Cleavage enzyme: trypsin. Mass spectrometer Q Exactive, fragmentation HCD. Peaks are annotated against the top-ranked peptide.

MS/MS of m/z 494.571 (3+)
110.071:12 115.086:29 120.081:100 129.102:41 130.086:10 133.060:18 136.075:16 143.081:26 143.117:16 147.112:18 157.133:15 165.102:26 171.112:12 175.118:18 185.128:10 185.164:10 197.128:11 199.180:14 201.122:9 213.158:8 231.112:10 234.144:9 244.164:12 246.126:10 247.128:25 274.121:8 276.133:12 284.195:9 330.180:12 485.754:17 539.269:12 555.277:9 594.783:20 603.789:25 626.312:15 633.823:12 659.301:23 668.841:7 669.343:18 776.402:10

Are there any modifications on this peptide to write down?
No modifications to list.

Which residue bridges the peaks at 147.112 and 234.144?
The peaks are 87.032 apart, matching serine (S) with residue mass 87.032.

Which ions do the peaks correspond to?
147.11 is y1 +K, 234.14 is y2 +S, 555.28 is y5 +YSA, 626.31 is y6 +A, 539.27 is y10^2, 603.79 is y11^2 +E, 276.13 is b2 +FQ, 129.10 is y1-H2O, 130.09 is y1-NH3, 594.78 is y11-H2O^2, 201.12 is int(SL), 110.07 is immonium H, 120.08 is immonium F, 136.08 is immonium Y

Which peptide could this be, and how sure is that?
{"FQESLNHAYSASK": "99%"}